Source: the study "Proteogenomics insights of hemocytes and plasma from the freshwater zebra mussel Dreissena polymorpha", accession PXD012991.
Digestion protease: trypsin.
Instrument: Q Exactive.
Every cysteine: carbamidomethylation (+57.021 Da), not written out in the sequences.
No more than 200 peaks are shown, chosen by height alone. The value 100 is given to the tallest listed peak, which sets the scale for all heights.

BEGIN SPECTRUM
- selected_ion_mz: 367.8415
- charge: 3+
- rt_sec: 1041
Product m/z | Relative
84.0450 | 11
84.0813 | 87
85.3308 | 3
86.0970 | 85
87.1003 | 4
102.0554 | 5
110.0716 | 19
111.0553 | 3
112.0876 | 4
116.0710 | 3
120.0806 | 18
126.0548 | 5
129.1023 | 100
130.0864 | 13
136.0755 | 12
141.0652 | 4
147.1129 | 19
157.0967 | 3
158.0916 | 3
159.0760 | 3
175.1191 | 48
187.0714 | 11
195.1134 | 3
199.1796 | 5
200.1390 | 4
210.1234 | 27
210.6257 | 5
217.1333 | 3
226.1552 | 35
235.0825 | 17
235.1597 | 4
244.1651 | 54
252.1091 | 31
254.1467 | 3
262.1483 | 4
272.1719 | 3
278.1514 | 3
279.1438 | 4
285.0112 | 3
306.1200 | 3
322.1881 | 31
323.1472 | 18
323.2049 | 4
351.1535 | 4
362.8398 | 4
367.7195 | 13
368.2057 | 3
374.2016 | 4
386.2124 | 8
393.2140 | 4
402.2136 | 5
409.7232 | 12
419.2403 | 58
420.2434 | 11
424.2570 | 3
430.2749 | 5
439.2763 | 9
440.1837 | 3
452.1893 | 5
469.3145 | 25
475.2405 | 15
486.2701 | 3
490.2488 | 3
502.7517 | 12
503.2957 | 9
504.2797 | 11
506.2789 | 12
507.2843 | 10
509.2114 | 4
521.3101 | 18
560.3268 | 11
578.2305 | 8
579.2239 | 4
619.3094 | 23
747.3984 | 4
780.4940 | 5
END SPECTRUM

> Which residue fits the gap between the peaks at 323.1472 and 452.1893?
Gap of 129.0421 observed, consistent with residue mass 129.0426 for glutamate (E).

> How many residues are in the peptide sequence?
10 residues long.

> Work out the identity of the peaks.
175.12  y1 +R
322.19  y2 +F
419.24  y3 +P
210.12  y3 2+
252.11  b2 +NH
323.15  b3 +A
452.19  b4 +E
509.21  b5 +G
158.09  y1-NH3
402.21  y3-NH3
235.08  b2-NH3
306.12  b3-NH3
578.23  b6-H2O
84.05  imm E-H2O
102.06  imm E
110.07  imm H
112.09  imm R-NH3
120.08  imm F
210.63  y3 2+ 13C
420.24  y3 13C

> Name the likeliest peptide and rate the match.
NHAEGSSPFR
Confidence in the match: 99%
Other candidates: n/a